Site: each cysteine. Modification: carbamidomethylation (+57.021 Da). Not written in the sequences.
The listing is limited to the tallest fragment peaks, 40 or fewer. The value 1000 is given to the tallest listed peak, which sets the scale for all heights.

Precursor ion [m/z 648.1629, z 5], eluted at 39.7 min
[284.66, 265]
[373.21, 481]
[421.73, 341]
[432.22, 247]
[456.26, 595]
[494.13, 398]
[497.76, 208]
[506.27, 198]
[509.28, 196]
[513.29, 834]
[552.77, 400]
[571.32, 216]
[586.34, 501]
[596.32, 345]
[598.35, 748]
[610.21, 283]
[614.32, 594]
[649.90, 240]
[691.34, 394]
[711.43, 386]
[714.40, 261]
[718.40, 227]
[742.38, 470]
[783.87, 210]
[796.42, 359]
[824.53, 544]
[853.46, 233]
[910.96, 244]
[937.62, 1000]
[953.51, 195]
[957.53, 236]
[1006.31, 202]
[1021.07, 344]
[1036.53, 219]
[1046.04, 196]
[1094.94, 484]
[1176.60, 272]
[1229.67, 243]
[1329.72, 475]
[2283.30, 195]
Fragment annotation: {"373.21": "y3 +PEK", "598.35": "y5 +PK", "711.43": "y6 +L", "824.53": "y7 +I", "937.62": "y8 +L", "1021.07": "y18^2", "2283.30": "y20 +EL", "456.26": "b4", "513.29": "b5 +G", "614.32": "b6 +T", "742.38": "b7 +Q", "596.32": "b6-H2O", "714.40": "a7"}
Rank 1: RVAEGTQVLELPFKGDDITMVLILPKPEK
Chance of being right: 0.90
Modifications: none
Mass error: -3.4 ppm
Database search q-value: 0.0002
Protein match: Antithrombin-III (SERPINC1, P01008)
Protein positions: 294-322
Taxon: Homo sapiens
Measured neutral mass: 3235.778 Da
Stretches of unproven order: R1-E4, V8-L9, E10-L11, P12-V21, P25-K26, P27-K29

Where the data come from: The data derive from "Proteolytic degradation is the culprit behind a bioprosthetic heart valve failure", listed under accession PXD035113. The origin of the sample is Homo sapiens. The digest was prepared with trypsin. Instrument for these spectra: maXis.